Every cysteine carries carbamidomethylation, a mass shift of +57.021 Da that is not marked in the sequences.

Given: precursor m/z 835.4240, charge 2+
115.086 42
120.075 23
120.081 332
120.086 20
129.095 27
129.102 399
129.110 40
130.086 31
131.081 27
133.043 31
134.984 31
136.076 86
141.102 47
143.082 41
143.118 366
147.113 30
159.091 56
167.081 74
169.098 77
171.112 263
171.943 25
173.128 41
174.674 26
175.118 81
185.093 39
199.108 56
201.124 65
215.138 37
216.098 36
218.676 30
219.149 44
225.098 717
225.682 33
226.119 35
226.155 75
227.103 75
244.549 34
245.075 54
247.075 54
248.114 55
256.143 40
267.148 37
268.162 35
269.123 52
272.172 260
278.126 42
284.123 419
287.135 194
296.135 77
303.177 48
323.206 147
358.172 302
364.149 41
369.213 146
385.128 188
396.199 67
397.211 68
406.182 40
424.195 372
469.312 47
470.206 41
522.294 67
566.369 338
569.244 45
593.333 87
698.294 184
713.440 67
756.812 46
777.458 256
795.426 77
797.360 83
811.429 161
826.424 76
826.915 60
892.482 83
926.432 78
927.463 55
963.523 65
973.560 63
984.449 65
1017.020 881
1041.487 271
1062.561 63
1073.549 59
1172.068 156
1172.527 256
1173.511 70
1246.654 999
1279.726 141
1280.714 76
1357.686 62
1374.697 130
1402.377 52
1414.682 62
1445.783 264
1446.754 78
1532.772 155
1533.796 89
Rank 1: HSAQPWADFTLLGAR - 99%
Formula: C76H112N22O21; Intensity explained: 33%; Cleavages seen: 9 of 14; Protein's organism: Homo sapiens; Order not shown by the fragments: P5-W6, F9-L12, G13-A14
Annotation:
ion	m/z
y11	1246.654
b2	225.098
b4	424.195
F immonium	120.081
y7	777.458
internal-SAQ	287.135
y14	1532.772
y12	1374.697
y8	892.482
y1	175.118
b3	296.135
precursor-H2O(2+)	826.424
a4	396.199
y9	963.523
y12-NH3	1357.686
precursor-NH3(2+)	826.915
W immonium	159.091
internal-SAQ-H2O	269.123
y3	303.177
b3-H2O	278.126
internal-DFT	364.149
b4-H2O	406.182

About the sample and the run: Source organism: Homo sapiens. Recorded for this sample: material: urine; method: MStern blot, Q Exactive, 75 min gradient, DDA. Digestion: trypsin. Fragmentation method: HCD.